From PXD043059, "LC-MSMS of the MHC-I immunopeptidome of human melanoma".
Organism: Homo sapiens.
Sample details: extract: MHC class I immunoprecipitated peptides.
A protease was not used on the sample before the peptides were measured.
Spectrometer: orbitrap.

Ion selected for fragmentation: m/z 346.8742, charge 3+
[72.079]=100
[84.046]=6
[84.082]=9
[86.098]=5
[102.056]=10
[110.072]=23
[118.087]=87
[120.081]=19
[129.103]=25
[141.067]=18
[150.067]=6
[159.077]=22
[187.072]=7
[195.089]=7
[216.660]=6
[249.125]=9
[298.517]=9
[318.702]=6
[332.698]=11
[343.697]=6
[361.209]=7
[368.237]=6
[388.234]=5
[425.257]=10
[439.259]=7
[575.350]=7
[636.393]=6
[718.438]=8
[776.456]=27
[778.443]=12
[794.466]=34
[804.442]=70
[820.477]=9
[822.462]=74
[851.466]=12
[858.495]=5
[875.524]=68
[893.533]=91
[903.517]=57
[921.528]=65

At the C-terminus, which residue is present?
That is valine (V).

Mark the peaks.
118.087  y_1
332.698  b_5++
361.209  b_6++
822.462  b_7
921.528  b_8
804.442  b_7-H2O
903.517  b_8-H2O
794.466  a_7
893.533  a_8
141.067  internal GT-H2O
159.077  internal GT
195.089  internal HG
72.079  Imm-V
84.046  Imm-E-H2O
84.082  Imm-K-NH3
86.098  Imm-L/I
102.056  Imm-E
110.072  Imm-H

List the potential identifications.
REKLHGTVV (confidence 98%)